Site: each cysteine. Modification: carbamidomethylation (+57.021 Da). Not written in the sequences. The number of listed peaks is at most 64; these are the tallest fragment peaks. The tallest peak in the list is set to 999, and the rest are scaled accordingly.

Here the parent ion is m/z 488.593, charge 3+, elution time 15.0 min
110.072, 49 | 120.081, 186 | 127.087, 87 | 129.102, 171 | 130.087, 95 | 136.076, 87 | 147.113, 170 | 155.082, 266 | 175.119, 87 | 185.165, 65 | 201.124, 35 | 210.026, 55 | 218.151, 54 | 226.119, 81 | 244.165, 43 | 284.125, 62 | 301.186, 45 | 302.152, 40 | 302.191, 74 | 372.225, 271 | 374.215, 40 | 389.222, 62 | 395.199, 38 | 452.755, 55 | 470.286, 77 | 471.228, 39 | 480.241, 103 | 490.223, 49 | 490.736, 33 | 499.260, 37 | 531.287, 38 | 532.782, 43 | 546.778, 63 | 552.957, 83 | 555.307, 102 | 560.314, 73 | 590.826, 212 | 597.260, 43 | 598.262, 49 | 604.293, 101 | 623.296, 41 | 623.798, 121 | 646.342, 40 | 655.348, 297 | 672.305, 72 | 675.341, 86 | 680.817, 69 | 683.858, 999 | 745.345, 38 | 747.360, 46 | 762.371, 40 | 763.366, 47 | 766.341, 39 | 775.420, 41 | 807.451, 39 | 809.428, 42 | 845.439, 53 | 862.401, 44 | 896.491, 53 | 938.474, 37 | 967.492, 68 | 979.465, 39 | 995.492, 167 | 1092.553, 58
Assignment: PGEAGRPGEAGLPGAK - very high, 99%
Modifications: none
Chemical formula: C62H102N20O21
Share of listed intensity explained: 55%
Bond coverage: 9 of 15
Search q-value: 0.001
Protein: Collagen alpha-1(I) chain (Col1a1, P11087)
Location: 512-527
Species: Mus musculus
Peptide ends: one end was not made by the enzyme
Stretches of unproven order: G5-R6, P7-G11, P13-G14
Marked peaks:
147.113  y1 +K
218.151  y2 +A
372.225  y4 +PG
896.491  y10
555.307  y12²⁺ +GR
590.826  y13²⁺ +A
655.348  y14²⁺ +E
683.858  y15²⁺ +G
155.082  b2 +PG
284.125  b3 +E
979.465  b11
1092.553  b12 +L
546.778  b12²⁺
129.102  y1-H2O
130.087  y1-NH3
201.124  y2-NH3
646.342  y14-H2O²⁺
675.341  y15-NH3²⁺
127.087  a2
226.119  internal PGA

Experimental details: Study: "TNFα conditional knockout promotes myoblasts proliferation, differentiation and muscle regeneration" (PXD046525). Species of origin: Mus musculus. The digest was prepared with trypsin. MS/MS on Orbitrap Exploris 480, fragmentation by HCD.